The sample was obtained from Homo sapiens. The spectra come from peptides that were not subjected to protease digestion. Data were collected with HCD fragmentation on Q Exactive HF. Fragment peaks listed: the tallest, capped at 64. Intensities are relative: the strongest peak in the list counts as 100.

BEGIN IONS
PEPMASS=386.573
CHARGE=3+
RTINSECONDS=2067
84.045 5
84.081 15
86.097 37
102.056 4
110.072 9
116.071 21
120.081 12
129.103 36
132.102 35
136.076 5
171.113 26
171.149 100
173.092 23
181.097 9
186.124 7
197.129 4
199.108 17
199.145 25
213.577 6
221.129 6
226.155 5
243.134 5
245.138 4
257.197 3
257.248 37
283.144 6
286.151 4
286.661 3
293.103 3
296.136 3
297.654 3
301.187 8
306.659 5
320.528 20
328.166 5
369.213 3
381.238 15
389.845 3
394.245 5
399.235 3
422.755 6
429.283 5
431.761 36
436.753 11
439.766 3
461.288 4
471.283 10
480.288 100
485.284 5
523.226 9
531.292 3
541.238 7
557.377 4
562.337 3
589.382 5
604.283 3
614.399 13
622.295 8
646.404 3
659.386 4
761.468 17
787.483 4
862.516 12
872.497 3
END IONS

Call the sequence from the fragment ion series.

The precursor at m/z 386.573 with charge 3+ has a neutral mass of 1156.697 Da.

y ladder, read from the C-terminal end, beginning with water plus a proton (19.018):
y1 116.071: +97.053 = P
y2 173.092: +57.021 = G
y3 301.187: +128.095 = K
y4 429.283: +128.096 = K
y5 557.377: +128.094 = K
y6 614.399: +57.022 = G
y7 761.468: +147.069 = F
y8 862.516: +101.048 = T
MH+ minus the last y ion: 295.19 = a stretch that the mass alone does not identify

Result: [gap 295.19]TFGKKKGP, incomplete where a mass is shown.

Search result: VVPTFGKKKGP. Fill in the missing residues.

295.19: VVP, 295.190 by calculation
Peptide mass: 1156.697 Da (calculated).

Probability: 0.99
Explained peaks: imm. K-NH3 (84.081); y1 (116.071); imm. F (120.081); int PT-CO (171.113); a2 (171.149); y2 (173.092); int PT-H2O (181.097); int GK (186.124); int VP (197.129); int PT (199.108); b2 (199.145); int KK (257.197); y3 (301.187); y9 3+ (320.528); y7 2+ (381.238); y8-H2O 2+ (422.755); y4 (429.283); y8 2+ (431.761); int FGKK (461.288); y9-H2O 2+ (471.283); y9 2+ (480.288); int PTFGK (531.292); y5 (557.377); y6 (614.399); int PTFGKK (659.386); y7 (761.468); y8 (862.516)